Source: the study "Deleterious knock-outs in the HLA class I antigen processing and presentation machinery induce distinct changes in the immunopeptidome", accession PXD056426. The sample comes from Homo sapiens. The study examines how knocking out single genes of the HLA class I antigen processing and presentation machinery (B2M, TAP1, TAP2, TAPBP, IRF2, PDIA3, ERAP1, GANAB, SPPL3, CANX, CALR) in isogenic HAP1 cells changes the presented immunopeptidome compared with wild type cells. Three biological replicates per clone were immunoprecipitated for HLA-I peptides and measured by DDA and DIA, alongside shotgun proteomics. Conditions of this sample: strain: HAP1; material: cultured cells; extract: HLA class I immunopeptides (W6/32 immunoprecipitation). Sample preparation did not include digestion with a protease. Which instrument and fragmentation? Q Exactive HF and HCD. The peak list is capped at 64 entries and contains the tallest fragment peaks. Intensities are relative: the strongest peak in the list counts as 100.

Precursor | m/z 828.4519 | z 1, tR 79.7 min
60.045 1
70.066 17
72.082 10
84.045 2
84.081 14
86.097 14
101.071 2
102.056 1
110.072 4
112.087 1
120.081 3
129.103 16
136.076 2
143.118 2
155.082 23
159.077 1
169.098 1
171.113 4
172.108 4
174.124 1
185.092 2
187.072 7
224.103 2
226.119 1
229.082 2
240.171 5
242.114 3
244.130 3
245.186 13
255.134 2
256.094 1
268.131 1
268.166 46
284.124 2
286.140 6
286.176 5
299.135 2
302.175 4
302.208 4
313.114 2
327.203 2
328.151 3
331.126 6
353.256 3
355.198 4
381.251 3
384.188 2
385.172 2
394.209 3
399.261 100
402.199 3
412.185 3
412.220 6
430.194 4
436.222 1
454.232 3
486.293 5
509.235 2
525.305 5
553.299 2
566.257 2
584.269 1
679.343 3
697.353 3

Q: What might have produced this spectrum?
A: GEVGSPGLL (very strong)

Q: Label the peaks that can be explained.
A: y2 +LL at 245.19 | y3 +G at 302.21 | y4 +P at 399.26 | y5 +S at 486.29 | b2 +GE at 187.07 | b3 +V at 286.14 | b5 +GS at 430.19 | b7 +PG at 584.27 | b8 +L at 697.35 | y4-H2O at 381.25 | y6-H2O at 525.31 | b5-H2O at 412.19 | b6-H2O at 509.24 | b7-H2O at 566.26 | b8-H2O at 679.34 | a2 at 159.08 | a5 at 402.20 | internal GL-CO at 143.12 | internal PG at 155.08 | internal GL at 171.11 | internal SP at 185.09 | internal GSP-H2O at 224.10 | internal VGS-H2O at 226.12 | internal GSP at 242.11 | internal VGS at 244.13 | internal PGL at 268.17 | internal GSPG at 299.14 | internal SPGL at 355.20 | imm(S) at 60.05 | imm(P) at 70.07 | imm(V) at 72.08 | imm(E-H2O) at 84.05 | imm(L/I) at 86.10 | imm(E) at 102.06

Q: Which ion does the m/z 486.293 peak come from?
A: The peak at m/z 486.293 is assigned to y5, which represents the last 5 residues (SPGLL), charge 1+.